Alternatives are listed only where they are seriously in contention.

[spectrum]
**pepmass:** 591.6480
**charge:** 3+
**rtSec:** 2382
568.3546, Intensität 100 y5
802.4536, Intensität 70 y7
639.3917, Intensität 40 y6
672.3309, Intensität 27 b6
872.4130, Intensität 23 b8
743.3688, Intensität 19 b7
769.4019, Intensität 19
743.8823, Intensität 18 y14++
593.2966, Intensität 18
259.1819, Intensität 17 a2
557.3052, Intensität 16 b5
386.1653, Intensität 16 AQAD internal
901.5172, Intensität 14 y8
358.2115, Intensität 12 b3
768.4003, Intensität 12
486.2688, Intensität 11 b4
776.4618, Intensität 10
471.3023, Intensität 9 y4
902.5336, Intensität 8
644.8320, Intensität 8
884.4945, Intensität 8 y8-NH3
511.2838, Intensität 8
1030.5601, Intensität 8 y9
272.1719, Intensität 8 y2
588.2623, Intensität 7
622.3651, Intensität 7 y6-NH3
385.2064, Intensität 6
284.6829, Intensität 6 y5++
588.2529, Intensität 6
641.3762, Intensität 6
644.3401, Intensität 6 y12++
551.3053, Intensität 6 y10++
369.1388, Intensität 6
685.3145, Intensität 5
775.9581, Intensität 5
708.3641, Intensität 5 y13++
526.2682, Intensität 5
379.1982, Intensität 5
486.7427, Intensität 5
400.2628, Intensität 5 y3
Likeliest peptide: [Delta:H(2)C(2)]-FLAQADAEVYAPAKPR
Est. probability: 0.90
Lower-ranked matches: none
Share of listed intensity explained: 76%
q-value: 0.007
Order taken from the database: F1-L2, P15-R16

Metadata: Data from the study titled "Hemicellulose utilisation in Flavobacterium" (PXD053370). The analysed material came from Flavobacterium sp. F52. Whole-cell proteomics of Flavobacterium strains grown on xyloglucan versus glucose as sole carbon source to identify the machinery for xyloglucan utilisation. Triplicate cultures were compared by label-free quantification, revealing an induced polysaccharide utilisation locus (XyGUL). The sample: strain: DSM2064 (UW101); material: whole cells; medium: minimal A medium with xyloglucan. Proteins were digested with trypsin. Instrument | Orbitrap Fusion.